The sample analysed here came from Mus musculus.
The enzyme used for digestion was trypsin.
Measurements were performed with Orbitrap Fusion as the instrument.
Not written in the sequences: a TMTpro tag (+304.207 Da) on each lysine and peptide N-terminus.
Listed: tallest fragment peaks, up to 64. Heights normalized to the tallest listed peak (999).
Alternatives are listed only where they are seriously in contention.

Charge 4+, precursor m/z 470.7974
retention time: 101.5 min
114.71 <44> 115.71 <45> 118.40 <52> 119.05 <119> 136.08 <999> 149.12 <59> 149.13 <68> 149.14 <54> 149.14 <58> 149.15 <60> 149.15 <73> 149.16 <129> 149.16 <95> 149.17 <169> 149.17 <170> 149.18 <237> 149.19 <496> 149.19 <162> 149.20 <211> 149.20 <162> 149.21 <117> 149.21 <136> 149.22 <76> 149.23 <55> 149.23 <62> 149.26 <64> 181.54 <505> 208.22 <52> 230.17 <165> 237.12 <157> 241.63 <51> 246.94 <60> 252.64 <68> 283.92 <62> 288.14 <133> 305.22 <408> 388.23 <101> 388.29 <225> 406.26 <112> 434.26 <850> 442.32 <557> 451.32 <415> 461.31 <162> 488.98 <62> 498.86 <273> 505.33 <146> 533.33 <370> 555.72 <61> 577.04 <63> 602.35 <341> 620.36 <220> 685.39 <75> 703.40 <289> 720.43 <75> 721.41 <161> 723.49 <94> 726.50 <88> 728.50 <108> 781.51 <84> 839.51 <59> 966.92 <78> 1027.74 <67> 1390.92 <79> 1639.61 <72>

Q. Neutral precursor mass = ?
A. Neutral mass = 4 × (m/z − 1.00728) = 1879.160 Da.

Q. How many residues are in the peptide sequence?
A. 8 residues long.

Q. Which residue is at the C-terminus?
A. K = lysine.

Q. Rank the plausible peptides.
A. EVSTYIKK
Probability: 99%

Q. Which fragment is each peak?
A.
| m/z | ion |
|---|---|
| 136.08 | imm. Y |
| 434.26 | b_1+ |
| 442.32 | y_2++ |
| 451.32 | y_1+ |
| 305.22 | tag ion |
| 533.33 | b_2+ |
| 602.35 | b_3-H2O+ |
| 703.40 | b_4-H2O+ |
| 498.86 | y_3++ |
| 620.36 | b_3+ |
| 721.41 | b_4+ |
| 505.33 | a_2+ |
| 406.26 | a_1+ |

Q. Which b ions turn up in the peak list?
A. b1, b2, b3 and b4.

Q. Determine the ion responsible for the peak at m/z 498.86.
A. The peak at m/z 498.86 is assigned to y_3++, which represents the last 3 residues (IKK), charge 2+.